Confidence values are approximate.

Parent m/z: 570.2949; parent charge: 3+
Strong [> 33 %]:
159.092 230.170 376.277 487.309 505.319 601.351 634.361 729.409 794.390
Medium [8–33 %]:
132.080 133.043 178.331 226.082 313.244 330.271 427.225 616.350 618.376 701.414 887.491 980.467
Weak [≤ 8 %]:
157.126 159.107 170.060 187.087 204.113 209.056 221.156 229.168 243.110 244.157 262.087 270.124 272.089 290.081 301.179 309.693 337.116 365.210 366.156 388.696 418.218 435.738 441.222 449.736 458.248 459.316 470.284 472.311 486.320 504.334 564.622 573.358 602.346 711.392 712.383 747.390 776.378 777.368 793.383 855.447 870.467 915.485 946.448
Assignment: K(+229.16)ENQWC(+57.02)EEK(+229.16)
Confidence: 80%
Alternatives: (+229.16)-KENQWC(+57.02)EEK(+229.16) 15%
Protein match: S-phase kinase-associated protein 1 (SKP1, P63208) | Location: 155-163 | Observed mass: 1707.863 Da
Matched peaks (best match): 376.277 y1; 505.319 y2; 634.361 y3; 794.390 y4; 980.467 y5; 487.309 b2; 244.157 b2++; 601.351 b3; 301.179 b3++; 729.409 b4; 365.210 b4++; 915.485 b5; 458.248 b5++; 616.350 y3-H2O; 776.378 y4-H2O; 777.368 y4-NH3; 388.696 y4-H2O++; 470.284 b2-NH3; 711.392 b4-H2O; 712.383 b4-NH3; 449.736 b5-NH3++; 330.271 a1; 459.316 a2; 573.358 a3; 701.414 a4; 887.491 a5; 564.622 precursor-NH3+++; 243.110 int(NQ); 262.087 int(C(+57.02)E-CO); 290.081 int(C(+57.02)E); 133.043 imm C(cam); 159.092 imm W; 230.170 intact tag

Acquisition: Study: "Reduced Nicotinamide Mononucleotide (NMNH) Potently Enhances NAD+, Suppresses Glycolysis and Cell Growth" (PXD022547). Source organism: Homo sapiens. Sample conditions: material: cultured cells. Enzymatic digestion was performed using trypsin. Instrument = Orbitrap Fusion Lumos; fragmentation = HCD.